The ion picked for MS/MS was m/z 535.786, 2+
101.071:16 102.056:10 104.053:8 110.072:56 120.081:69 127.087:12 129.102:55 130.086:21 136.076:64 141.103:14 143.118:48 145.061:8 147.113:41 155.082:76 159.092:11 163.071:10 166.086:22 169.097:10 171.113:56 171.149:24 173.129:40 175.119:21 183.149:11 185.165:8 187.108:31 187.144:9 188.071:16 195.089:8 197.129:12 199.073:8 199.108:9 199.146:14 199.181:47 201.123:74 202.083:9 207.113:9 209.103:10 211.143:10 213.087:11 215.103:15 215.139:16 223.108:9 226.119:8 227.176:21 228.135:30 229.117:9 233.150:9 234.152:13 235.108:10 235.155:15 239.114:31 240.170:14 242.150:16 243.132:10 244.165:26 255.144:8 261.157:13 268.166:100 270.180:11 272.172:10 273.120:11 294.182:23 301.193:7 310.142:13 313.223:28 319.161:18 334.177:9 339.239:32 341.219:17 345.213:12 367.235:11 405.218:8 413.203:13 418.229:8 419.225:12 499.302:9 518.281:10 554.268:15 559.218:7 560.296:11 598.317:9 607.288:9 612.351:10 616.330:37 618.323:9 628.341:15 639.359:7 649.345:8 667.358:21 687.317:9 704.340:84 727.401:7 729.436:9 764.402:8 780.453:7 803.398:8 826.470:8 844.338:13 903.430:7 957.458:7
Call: PGLVPGMSANK, secure, 99%
Elemental formula: C46H79N13O14S
Theoretical neutral mass: 1069.5590 Da
Bond coverage: 7 of 10
Protein: Eukaryotic translation initiation factor 2A (YGR054W, P53235)
Location: 535-545
Protein's organism: Saccharomyces cerevisiae
Observed mass: 1069.557 Da
Assigned peaks:
- 147.113: y1
- 261.157: y2
- 419.225: y4
- 607.288: y6
- 704.340: y7
- 155.082: b2
- 268.166: b3
- 367.235: b4
- 129.102: y1-18
- 130.086: y1-17
- 687.317: y7-17
- 127.087: a2
- 240.170: a3
- 339.239: a4
- 270.180: internal GLV
- 273.120: internal SAN
- 104.053: Imm-M

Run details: The sample was obtained from Saccharomyces cerevisiae. The protease here was trypsin. Peptides were fragmented with HCD and the spectra were recorded on Q Exactive HF.